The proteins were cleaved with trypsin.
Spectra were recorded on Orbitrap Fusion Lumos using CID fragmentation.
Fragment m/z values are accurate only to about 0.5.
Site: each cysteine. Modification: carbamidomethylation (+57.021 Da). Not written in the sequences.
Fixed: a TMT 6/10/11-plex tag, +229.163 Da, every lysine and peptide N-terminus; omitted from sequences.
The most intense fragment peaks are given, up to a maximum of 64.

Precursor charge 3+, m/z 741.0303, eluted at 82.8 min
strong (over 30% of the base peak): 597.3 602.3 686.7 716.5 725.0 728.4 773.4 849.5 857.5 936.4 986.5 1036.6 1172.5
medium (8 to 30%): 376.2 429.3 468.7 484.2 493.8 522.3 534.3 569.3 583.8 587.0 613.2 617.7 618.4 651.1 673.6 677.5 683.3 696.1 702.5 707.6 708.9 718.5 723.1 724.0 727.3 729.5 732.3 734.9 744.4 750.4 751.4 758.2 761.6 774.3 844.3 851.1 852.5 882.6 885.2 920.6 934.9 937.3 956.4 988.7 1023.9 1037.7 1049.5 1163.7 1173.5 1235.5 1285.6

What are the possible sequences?
GYFFIEGELYCETHAR
Estimated probability: 99%
Alternative assignments: none

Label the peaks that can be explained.
936.4 [y_7]; 773.4 [y_6]; 857.5 [b_5]; 1172.5 [b_8]; 986.5 [b_6]; 597.3 [b_3]; 725.0 [b_10^2]; 613.2 [y_5]; 1285.6 [b_9]; 1049.5 [y_8]; 569.3 [a_3]; 988.7 [b_14^2]; 937.3 [y_7 isotope]; 468.7 [y_7^2]; 484.2 [y_4]; 774.3 [y_6 isotope]; 1235.5 [y_10]; 1173.5 [b_8 isotope]; 618.4 [y_10^2]; 587.0 [b_8^2]; 683.3 [y_11^2]; 1023.9 [b_15^2]; 744.4 [b_4]

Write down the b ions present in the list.
b3, b4, b5, b6, b8, b9, b10, b14 and b15.

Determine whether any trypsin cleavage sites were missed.
None were missed.

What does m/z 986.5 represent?
For m/z 986.5, the assignment is b_6: the first 6 residues (GYFFIE), charge 1+.

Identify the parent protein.
PDZ and LIM domain protein 3 (PDLIM3, Q53GG5), residues 331 to 346.